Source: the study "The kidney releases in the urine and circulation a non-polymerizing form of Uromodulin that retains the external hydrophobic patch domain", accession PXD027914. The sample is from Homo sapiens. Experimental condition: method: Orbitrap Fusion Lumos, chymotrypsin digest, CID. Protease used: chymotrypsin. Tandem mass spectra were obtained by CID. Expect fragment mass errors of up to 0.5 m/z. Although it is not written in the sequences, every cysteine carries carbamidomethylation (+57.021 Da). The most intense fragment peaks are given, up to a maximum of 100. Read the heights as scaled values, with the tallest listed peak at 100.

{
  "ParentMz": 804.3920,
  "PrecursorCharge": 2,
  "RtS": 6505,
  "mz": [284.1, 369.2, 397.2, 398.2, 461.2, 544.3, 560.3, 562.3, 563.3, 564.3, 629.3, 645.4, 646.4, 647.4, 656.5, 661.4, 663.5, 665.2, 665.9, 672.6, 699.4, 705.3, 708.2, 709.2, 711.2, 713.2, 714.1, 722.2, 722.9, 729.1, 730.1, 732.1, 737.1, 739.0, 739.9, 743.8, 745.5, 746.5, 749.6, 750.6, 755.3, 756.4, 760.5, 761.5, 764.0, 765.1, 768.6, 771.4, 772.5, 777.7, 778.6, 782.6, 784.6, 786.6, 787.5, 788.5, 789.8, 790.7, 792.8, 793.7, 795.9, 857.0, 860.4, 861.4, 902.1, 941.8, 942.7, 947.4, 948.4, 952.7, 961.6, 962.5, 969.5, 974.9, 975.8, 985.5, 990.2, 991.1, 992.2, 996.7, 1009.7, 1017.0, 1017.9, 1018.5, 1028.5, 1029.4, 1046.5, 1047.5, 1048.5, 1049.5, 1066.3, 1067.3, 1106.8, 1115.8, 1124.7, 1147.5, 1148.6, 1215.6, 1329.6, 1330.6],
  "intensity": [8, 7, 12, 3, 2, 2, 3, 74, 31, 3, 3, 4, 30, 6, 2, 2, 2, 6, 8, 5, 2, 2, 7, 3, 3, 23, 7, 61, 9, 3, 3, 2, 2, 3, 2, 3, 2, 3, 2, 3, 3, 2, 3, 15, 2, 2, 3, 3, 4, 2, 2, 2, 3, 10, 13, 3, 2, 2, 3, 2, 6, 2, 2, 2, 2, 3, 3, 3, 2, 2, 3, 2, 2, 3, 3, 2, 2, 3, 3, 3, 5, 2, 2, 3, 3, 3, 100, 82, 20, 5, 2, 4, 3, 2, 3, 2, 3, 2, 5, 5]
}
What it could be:
1. DMDVVSGRSVPADIF (0.99)
Modified residues: none | Calculated monoisotopic mass: 1606.7661 Da | Intensity explained: 52% | Bond coverage: 8 of 14 | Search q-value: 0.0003 | From protein: Fibulin-5 (FBLN5, Q9UBX5) | Residues: 352-366 | Species: Homo sapiens | Specificity: one end was not made by the enzyme | Residues the ladder does not order: D1-V4, G7-R8, P11-D13
Fragment assignments: b4 = 461.2, y5-H2O = 544.3, b5 = 560.3, y5 = 562.3, y5 isotope = 563.3, b6-H2O = 629.3, y6 = 661.4, b14++ = 722.2, b8 = 860.4, b9 = 947.4, b9 isotope = 948.4, y9 = 961.6, a10 = 1018.5, b10-H2O = 1028.5, b10-NH3 = 1029.4, b10 = 1046.5, b10 isotope = 1047.5, y11 = 1147.5, b13 = 1329.6, b13 isotope = 1330.6